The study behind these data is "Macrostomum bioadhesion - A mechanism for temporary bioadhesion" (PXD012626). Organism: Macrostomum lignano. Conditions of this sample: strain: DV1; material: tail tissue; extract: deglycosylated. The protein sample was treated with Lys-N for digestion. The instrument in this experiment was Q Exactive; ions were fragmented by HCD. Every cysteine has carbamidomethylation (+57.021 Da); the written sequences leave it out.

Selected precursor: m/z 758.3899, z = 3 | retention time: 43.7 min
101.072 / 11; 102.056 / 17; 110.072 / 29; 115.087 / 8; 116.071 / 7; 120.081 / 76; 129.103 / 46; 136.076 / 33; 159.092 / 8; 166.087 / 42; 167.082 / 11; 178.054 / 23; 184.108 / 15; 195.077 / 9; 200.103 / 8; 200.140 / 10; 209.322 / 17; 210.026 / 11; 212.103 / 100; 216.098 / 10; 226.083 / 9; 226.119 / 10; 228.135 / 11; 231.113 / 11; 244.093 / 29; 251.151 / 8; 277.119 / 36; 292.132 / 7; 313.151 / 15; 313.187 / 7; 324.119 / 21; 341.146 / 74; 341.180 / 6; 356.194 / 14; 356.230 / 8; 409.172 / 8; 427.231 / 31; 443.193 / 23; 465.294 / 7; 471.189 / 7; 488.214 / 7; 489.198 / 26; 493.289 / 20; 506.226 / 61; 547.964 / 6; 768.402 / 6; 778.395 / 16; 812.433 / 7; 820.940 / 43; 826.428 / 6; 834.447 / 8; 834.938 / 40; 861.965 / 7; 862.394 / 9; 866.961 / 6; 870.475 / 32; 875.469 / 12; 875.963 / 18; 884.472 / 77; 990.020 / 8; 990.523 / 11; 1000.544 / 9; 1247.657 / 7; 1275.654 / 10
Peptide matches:
- KNLHSTSPNFIRCIVPNEF [99%]
Calculated monoisotopic mass: 2272.1423 Da | Error: +2.5 ppm | Explained intensity: 48% | Bonds covered: 9 of 18 | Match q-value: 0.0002
Explained peaks:
immonium E	102.056
immonium H	110.072
immonium F	120.081
y1	166.087
b2-NH3	226.119
y2-H2O	277.119
int(PNE)	341.146
b3	356.230
y3	409.172
a4	465.294
y4-H2O	488.214
y4-NH3	489.198
b4	493.289
y4	506.226
b7	768.402
b13++	778.395
b14-NH3++	826.428
b14++	834.938
b15-H2O++	875.469
b15-NH3++	875.963
b15++	884.472
b17++	990.020
b17++ 13C	990.523